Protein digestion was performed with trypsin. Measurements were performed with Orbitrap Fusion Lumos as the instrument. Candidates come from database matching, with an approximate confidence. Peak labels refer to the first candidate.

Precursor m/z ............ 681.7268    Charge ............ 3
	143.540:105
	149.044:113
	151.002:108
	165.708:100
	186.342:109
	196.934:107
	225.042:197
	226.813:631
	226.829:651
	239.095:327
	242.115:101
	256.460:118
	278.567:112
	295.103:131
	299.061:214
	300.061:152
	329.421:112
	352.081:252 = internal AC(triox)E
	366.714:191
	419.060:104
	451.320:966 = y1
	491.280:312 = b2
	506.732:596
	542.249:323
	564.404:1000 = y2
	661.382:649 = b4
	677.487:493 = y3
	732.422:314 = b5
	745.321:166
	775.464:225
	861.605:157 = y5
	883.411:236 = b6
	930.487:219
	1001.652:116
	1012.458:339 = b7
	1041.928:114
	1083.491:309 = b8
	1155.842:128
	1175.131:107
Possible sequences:
- (tmtpro)-GEGIAC(triox)EAVALLIK(tmtpro) [strong]
Modifications: a TMTpro tag on the N-terminus, trioxidation on C6 and a TMTpro tag on K14
Theoretical neutral mass: 2042.1579 Da
Error: +0.3 ppm
Explained intensity: 47%
Cleavages seen: 10 of 13
Observed mass: 2042.159 Da